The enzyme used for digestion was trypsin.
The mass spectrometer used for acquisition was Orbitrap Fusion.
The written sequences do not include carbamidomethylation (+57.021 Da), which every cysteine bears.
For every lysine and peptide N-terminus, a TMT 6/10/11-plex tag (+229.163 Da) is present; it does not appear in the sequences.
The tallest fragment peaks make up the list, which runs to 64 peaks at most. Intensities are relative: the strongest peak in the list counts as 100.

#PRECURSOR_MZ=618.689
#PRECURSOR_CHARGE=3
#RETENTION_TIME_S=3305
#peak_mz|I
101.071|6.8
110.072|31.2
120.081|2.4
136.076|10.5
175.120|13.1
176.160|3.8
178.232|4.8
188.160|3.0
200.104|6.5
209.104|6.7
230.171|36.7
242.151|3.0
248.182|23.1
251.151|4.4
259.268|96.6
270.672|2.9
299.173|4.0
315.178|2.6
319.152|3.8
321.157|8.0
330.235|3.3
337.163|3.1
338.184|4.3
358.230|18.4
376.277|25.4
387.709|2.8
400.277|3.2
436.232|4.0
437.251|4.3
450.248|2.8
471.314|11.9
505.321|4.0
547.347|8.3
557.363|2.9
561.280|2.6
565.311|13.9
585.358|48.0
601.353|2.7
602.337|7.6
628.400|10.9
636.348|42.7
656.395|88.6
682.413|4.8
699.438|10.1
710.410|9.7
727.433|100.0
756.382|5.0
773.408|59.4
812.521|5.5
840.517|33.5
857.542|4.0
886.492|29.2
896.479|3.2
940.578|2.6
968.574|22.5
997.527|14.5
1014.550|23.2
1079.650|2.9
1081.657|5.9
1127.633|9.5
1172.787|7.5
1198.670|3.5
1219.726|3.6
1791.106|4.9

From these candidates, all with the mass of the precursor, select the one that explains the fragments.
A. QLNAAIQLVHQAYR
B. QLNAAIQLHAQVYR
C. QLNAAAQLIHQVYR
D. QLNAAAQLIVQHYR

(B)

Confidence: 99%
Fragment ions:
b5: 727.433
b4: 656.395
y6: 773.408
b3: 585.358
y5: 636.348
whole tag: 230.171
b6: 840.517
imm(H): 110.072
y7: 886.492
y8: 1014.550
b7: 968.574
b1: 358.230
y8-NH3: 997.527
y4: 565.311
y1: 175.120
b2: 471.314
a4: 628.400
imm(Y): 136.076
a5: 699.438
b5-NH3: 710.410
y9: 1127.633
y2-NH3: 321.157
imm(Q): 101.071
int. HA: 209.104
int. AQ: 200.104
b8: 1081.657
a6: 812.521
y6-NH3: 756.382
int. LH: 251.151
y2: 338.184
y3: 437.251
int. HAQV: 436.232
int. LNA: 299.173
y10: 1198.670
a1: 330.235
int. HAQ: 337.163
int. IQ: 242.151
a3: 557.363
int. QLHA: 450.248
b9-NH3++: 601.353
a7: 940.578